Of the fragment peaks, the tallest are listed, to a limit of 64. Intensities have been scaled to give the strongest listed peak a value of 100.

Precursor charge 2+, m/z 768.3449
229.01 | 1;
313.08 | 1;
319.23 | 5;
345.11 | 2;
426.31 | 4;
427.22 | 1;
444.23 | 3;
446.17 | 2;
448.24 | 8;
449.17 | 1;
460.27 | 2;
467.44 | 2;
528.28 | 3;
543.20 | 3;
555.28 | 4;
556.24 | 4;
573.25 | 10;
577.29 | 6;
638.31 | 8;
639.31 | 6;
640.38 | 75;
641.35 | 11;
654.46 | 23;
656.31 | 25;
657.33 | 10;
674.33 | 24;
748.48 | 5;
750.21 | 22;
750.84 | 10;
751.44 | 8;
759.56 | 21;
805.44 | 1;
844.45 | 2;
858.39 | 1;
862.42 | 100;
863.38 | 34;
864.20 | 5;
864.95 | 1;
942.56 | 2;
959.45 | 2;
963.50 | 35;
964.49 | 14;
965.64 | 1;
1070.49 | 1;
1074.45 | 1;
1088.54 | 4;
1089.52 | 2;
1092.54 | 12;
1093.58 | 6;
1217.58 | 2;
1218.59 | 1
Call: unknown
Observed mass: 1534.675 Da

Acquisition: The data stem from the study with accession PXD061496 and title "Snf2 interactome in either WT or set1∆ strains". The sample analysed here came from Saccharomyces cerevisiae. Experimental condition: material: Snf2-GFP affinity purification; extract: GFP nanobody pull-down, in-gel trypsin digest. Protease: trypsin. Which instrument? Orbitrap Fusion. Fragment m/z values are accurate only to about 0.5.